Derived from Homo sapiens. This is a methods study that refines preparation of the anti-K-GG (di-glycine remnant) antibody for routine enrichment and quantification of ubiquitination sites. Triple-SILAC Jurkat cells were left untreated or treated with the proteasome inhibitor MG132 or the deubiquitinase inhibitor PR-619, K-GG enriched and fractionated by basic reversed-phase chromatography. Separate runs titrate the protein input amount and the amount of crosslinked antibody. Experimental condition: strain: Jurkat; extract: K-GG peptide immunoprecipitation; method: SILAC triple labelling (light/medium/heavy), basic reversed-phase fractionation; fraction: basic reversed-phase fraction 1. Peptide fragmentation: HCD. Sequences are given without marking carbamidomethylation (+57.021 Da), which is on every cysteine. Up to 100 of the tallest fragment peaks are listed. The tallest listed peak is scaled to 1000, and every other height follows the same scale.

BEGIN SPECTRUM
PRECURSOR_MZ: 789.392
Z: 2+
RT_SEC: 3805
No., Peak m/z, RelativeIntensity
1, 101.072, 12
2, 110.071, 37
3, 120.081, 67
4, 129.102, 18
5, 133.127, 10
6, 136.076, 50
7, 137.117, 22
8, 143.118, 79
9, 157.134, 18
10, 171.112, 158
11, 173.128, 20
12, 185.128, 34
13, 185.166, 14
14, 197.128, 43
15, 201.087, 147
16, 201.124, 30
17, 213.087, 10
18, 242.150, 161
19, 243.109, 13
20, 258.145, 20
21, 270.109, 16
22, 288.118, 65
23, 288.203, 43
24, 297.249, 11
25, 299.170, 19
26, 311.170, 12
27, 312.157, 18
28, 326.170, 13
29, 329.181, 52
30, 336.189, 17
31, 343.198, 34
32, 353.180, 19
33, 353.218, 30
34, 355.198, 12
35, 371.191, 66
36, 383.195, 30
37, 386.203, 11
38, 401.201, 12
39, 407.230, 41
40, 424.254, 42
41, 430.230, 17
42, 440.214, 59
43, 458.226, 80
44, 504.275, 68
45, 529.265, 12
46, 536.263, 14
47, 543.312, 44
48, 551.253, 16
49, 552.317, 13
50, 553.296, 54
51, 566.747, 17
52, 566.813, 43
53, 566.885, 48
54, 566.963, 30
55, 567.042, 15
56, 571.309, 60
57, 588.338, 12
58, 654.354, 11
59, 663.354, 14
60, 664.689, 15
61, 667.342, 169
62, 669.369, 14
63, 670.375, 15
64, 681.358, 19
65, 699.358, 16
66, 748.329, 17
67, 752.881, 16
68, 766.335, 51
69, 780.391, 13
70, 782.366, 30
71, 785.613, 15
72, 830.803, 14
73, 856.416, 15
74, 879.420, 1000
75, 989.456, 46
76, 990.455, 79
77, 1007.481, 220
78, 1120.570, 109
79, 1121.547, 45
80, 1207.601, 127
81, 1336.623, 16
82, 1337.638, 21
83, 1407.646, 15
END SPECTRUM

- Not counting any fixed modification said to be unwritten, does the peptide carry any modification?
  No modifications to list.

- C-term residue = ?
  That is leucine or isoleucine (L/I).

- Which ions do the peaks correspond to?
  288.203 is y2 +RL | 504.275 is y4 +SE | 667.342 is y5 +Y | 782.366 is y6 +D | 879.420 is y7 +P | 440.214 is y7^2 | 1007.481 is y8 +Q | 1120.570 is y9 +L | 1207.601 is y10 +S | 1336.623 is y11 +E | 171.112 is b2 +GL | 242.150 is b3 +A | 371.191 is b4 +E | 458.226 is b5 +S | 571.309 is b6 +L | 699.358 is b7 +Q | 989.456 is y8-H2O | 990.455 is y8-NH3 | 353.180 is b4-H2O | 553.296 is b6-H2O | 681.358 is b7-H2O | 143.118 is a2 | 343.198 is a4 | 430.230 is a5 | 543.312 is a6 | 780.391 is prec-H2O^2 | 157.134 is int(LA-CO) | 173.128 is int(SL-CO) | 185.128 is int(LA) | 201.087 is int(AE) | 201.124 is int(SL) | 213.087 is int(PD) | 270.109 is int(AES-H2O) | 288.118 is int(AES) | 311.170 is int(SLQ-H2O) | 329.181 is int(SLQ) | 401.201 is int(LAES) | 748.329 is int(PDYSER) | 101.072 is Imm-Q | 136.076 is Imm-Y | 1337.638 is y11 13C

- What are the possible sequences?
  1) GLAESLQPDYSERL (99%)